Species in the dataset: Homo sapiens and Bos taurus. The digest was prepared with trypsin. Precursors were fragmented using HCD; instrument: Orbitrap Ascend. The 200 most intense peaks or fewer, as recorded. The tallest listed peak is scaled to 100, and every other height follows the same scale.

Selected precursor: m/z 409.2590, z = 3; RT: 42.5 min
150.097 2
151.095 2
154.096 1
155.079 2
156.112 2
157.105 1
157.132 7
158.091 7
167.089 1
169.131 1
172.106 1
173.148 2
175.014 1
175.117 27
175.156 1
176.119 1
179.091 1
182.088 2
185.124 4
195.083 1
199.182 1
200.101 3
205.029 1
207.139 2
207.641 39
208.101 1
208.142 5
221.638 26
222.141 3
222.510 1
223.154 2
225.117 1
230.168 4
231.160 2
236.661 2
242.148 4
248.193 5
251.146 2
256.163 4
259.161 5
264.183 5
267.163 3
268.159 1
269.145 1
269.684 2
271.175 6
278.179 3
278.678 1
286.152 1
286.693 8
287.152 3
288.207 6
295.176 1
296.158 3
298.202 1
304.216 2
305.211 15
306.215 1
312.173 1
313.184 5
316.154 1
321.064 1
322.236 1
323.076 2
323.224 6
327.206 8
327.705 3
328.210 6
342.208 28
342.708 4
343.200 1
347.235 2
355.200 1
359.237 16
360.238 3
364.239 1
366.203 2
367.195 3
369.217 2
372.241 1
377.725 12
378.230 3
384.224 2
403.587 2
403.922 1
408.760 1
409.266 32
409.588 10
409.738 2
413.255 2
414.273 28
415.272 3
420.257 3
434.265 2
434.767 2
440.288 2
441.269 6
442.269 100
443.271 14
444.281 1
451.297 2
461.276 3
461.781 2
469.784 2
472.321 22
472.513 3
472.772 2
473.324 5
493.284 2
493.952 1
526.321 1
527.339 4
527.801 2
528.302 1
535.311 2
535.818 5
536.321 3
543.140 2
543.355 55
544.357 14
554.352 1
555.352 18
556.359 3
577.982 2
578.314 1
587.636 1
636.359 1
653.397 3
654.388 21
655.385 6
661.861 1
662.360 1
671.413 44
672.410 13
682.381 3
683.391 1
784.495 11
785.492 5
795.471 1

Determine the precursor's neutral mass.
The m/z less the proton mass (1.00728), all multiplied by 3, is 1224.755 Da.

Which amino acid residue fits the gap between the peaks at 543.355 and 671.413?
The gap amounts to 128.058; the matching residue is glutamine (Q) at residue mass 128.059.

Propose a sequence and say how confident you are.
(+304.21)-HIQALAIR, probability 99%

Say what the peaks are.
- 175.117: y1
- 359.237: y3
- 472.321: y4
- 236.661: y4(2+)
- 543.355: y5
- 671.413: y6
- 784.495: y7
- 442.269: b1
- 221.638: b1(2+)
- 555.352: b2
- 278.179: b2(2+)
- 342.208: b3(2+)
- 377.725: b4(2+)
- 434.265: b5(2+)
- 469.784: b6(2+)
- 157.105: y1-H2O
- 158.091: y1-NH3
- 271.175: y2-NH3
- 654.388: y6-NH3
- 369.217: b4-NH3(2+)
- 461.276: b6-NH3(2+)
- 414.273: a1
- 172.106: int QA-CO
- 200.101: int QA
- 242.148: int IQ
- 256.163: int ALA
- 313.184: int IQA
- 305.211: cleaved tag
- 176.119: y1 isotope
- 222.141: b1(2+) isotope
- 278.678: b2(2+) isotope
- 306.215: cleaved tag isotope
- 342.708: b3(2+) isotope
- 360.238: y3 isotope
- 378.230: b4(2+) isotope
- 434.767: b5(2+) isotope
- 443.271: b1 isotope
- 461.781: b6-NH3(2+) isotope
- 473.324: y4 isotope
- 544.357: y5 isotope
- 556.359: b2 isotope
- 785.492: y7 isotope

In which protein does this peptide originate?
Insulin-degrading enzyme (IDE, P14735, Homo sapiens), residues 885 to 892 (shared; other genes: 1).

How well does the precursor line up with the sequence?
Calc. m/z 409.2615, error -6.2 ppm.

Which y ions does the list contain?
y1, y3, y4, y5, y6 and y7.